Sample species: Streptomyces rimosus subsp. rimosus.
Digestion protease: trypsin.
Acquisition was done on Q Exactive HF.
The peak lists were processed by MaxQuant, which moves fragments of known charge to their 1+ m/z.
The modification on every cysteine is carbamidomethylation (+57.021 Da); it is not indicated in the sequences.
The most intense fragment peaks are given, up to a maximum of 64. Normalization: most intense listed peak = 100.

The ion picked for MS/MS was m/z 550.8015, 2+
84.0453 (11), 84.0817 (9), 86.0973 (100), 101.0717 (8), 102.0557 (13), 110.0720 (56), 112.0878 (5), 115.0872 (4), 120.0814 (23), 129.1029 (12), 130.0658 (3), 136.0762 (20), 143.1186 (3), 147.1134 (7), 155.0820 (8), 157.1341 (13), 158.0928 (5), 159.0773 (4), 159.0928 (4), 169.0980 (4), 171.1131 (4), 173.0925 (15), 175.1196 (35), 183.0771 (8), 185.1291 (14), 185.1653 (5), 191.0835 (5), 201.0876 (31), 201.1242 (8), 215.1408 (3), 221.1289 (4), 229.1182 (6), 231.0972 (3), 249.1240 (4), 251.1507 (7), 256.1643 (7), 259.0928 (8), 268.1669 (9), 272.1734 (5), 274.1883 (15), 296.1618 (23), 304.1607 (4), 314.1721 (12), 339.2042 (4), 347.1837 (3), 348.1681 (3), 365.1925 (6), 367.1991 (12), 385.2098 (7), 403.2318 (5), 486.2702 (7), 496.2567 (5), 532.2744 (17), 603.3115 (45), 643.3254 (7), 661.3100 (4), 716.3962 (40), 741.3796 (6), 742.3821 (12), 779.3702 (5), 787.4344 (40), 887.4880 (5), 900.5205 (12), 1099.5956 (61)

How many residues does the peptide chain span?
10 amino acid residues.

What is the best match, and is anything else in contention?
EALALAEEVR
Chance of being right: 99%

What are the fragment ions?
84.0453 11 Imm-E-H2O
84.0817 9 none
86.0973 100 Imm-L/I
101.0717 8 none
102.0557 13 a1
110.0720 56 none
112.0878 5 Imm-R-NH3
115.0872 4 none
120.0814 23 none
129.1029 12 none
130.0658 3 none
136.0762 20 none
143.1186 3 none
147.1134 7 none
155.0820 8 none
157.1341 13 int. AL-CO
158.0928 5 y1-NH3
159.0773 4 none
159.0928 4 none
169.0980 4 none
171.1131 4 none
173.0925 15 a2
175.1196 35 y1
183.0771 8 b2-H2O
185.1291 14 int. AL
185.1653 5 none
191.0835 5 none
201.0876 31 b2
201.1242 8 int. EV-CO
215.1408 3 none
221.1289 4 none
229.1182 6 int. EV
231.0972 3 int. EE-CO
249.1240 4 none
251.1507 7 none
256.1643 7 int. ALA
259.0928 8 int. EE
268.1669 9 none
272.1734 5 none
274.1883 15 y2
296.1618 23 b3-H2O
304.1607 4 none
314.1721 12 b3
339.2042 4 none
347.1837 3 none
348.1681 3 none
365.1925 6 none
367.1991 12 b4-H2O
385.2098 7 b4
403.2318 5 y3
486.2702 7 none
496.2567 5 none
532.2744 17 y4
603.3115 45 y5
643.3254 7 none
661.3100 4 none
716.3962 40 y6
741.3796 6 none
742.3821 12 none
779.3702 5 none
787.4344 40 y7
887.4880 5 none
900.5205 12 y8
1099.5956 61 none

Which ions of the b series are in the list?
b2, b3 and b4.